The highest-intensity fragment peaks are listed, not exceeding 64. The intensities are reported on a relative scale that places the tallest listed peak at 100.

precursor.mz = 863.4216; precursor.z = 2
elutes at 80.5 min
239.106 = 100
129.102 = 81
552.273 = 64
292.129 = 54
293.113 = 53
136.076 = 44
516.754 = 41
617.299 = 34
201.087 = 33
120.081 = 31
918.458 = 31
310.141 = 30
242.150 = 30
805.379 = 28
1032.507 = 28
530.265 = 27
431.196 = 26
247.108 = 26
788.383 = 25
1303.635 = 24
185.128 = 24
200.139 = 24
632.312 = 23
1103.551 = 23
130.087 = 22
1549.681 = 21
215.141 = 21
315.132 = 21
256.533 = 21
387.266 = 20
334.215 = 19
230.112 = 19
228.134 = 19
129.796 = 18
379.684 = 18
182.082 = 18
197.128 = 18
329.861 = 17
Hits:
1. VPSM[+15.9949]VSTSLNAEALQY	99%
Calculated monoisotopic mass: 1724.8291 Da; Matched intensity: 39%; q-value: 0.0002; Protein: Exportin-2 (CSE1L, P55060); Position in protein: 943-958; Neutral mass: 1724.829 Da; Order taken from the database: V1-P2, S3-M4, T7-S8, E12-A13
Peak labels: 182.082 y1, 310.141 y2, 197.128 b2, 431.196 b4, 530.265 b5, 617.299 b6, 805.379 b8, 918.458 b9, 1032.507 b10, 1103.551 b11, 1303.635 b13, 292.129 y2-H2O, 293.113 y2-NH3, 315.132 internal NAE, 136.076 imm(Y)

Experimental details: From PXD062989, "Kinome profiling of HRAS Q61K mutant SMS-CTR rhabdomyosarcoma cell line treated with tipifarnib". The biological source of the sample is Homo sapiens. Study of adaptive kinome responses to the farnesyltransferase inhibitor tipifarnib in an HRAS Q61K mutant fusion-negative rhabdomyosarcoma cell line. Cells were exposed to 100 nM tipifarnib for 24 or 48 hours, and active kinases were captured by multiplexed kinase inhibitor beads for LC-MS profiling. Experimental condition: strain: SMS-CTR; material: rhabdomyosarcoma cell line; genotype: HRAS Q61K mutant; extract: multiplexed kinase inhibitor bead enrichment. Cleaved with trypsin. Fragmentation: HCD; instrument: Q Exactive HF.